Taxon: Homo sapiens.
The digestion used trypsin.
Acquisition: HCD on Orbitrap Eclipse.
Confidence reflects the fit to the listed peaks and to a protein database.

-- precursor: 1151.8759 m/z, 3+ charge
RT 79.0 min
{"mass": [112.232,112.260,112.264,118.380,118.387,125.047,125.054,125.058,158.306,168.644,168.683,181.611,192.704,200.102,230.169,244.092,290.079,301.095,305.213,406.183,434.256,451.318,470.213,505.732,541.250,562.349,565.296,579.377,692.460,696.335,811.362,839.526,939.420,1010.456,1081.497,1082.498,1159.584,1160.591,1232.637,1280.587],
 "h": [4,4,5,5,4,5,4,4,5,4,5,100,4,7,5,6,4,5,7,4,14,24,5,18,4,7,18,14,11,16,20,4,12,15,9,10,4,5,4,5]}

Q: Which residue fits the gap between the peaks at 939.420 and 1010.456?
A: That is a gap of 71.036, so it matches alanine (A) (residue mass 71.037).

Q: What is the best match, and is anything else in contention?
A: [TMTpro]-EMMDQAAAQLAQDNC[Carbamidomethyl]ELAC[Carbamidomethyl]C[Carbamidomethyl]FIQK[TMTpro]
Confidence: high, 99%

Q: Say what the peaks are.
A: [(451.318, "y1"), (579.377, "y2"), (692.460, "y3"), (839.526, "y4"), (1159.584, "y6"), (434.256, "b1"), (565.296, "b2"), (696.335, "b3"), (811.362, "b4"), (939.420, "b5"), (1010.456, "b6"), (1081.497, "b7"), (1280.587, "b9"), (562.349, "y2-NH3"), (200.102, "QA internal"), (244.092, "DQ internal"), (290.079, "C[Carbamidomethyl]E internal"), (305.213, "whole tag"), (1082.498, "b7 M+1"), (1160.591, "y6 M+1")]

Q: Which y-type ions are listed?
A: y1, y2, y3, y4 and y6.

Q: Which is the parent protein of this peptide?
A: CCR4-NOT transcription complex subunit 1 (CNOT1, A5YKK6), residues 1486 to 1509.

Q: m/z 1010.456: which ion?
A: mz=1010.456; ion=b6; description=the first 6 residues (EMMDQA), charge 1+